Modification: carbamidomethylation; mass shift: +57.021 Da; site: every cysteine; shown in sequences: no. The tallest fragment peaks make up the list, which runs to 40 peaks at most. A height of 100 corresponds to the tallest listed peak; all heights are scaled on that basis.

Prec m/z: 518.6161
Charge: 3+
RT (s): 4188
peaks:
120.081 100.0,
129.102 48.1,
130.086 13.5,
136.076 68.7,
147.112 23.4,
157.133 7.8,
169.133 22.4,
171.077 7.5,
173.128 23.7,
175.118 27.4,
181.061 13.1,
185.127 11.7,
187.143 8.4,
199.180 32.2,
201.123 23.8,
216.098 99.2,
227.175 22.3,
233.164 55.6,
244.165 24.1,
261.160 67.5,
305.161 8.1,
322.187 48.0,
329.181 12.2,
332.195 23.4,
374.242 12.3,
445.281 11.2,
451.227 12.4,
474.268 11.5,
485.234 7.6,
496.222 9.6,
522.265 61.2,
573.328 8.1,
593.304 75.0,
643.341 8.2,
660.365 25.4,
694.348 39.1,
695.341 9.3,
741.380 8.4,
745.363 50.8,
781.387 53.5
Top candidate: SQIFLALSTAAEFR (high)
Mods: none; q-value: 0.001; Protein: Transcriptional activator protein Pur-alpha (PSYICH_LOCUS11901, A0A9P0D099)
Explained peaks: 120.081 (immonium F) | 157.133 (internal LA-CO) | 173.128 (internal LS-CO) | 175.118 (y1) | 185.127 (internal LA) | 201.123 (internal LS) | 216.098 (b2) | 233.164 (internal IF-CO) | 261.160 (internal IF) | 305.161 (y2-NH3) | 322.187 (y2) | 329.181 (b3) | 332.195 (internal FLA) | 374.242 (internal IFL) | 445.281 (internal IFLA) | 451.227 (y3) | 522.265 (y4) | 593.304 (y5) | 643.341 (b6-NH3) | 660.365 (b6) | 694.348 (y6) | 781.387 (y7)

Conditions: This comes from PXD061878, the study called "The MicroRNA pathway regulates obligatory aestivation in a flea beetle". The origin of the sample is Psylliodes chrysocephalus. Recorded for this sample: material: whole body, adult females (pool of 4). Peptides were produced with trypsin as the protease. For these measurements the instrument was Q Exactive and fragmentation was done by HCD.